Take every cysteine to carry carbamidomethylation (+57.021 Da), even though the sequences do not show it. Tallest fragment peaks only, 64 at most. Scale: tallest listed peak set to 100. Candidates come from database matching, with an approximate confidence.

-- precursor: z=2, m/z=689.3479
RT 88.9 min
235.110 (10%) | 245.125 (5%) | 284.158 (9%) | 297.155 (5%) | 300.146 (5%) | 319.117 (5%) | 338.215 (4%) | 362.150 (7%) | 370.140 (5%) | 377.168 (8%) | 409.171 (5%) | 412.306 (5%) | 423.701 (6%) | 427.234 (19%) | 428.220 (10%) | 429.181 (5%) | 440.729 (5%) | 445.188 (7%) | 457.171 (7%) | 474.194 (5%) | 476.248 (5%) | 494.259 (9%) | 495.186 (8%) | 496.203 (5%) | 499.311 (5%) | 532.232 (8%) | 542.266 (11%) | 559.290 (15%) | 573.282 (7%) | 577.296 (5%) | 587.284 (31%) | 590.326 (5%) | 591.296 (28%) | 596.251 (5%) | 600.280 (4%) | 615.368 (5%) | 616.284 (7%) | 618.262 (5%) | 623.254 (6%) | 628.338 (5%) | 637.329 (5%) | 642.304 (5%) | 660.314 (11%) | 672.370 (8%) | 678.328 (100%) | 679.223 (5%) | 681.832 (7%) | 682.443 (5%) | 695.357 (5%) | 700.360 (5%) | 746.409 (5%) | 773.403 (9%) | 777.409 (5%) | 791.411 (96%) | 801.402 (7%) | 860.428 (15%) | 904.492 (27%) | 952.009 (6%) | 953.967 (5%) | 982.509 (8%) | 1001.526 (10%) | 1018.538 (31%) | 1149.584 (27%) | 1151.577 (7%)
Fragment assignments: 678.33: y6 | 791.41: y7 | 1018.54: y9 | 587.28: b5 | 591.30: y5 | 1149.58: y10 | 904.49: y8 | 559.29: a5 | 660.31: y6-H2O | 1001.53: b9 | 773.40: y7-H2O | 672.37: a6 | 377.17: y3 | 445.19: internal-TLDD | 573.28: y5-H2O | 457.17: b4-NH3 | 474.19: b4 | 700.36: b6
Candidates:
- DLMNLISTLDDK - high
Modified residues: none
Chemical formula: C58H100N14O22S
Calculated mass: 1376.6857 Da
Explained intensity: 59%
Bonds covered: 7 of 11
Neutral mass: 1376.681 Da
Residues whose order the peaks leave open: D1-L2, T8-L9, D10-K12

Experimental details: Digestion protease: trypsin. Mass spectrometer used: timsTOF Pro.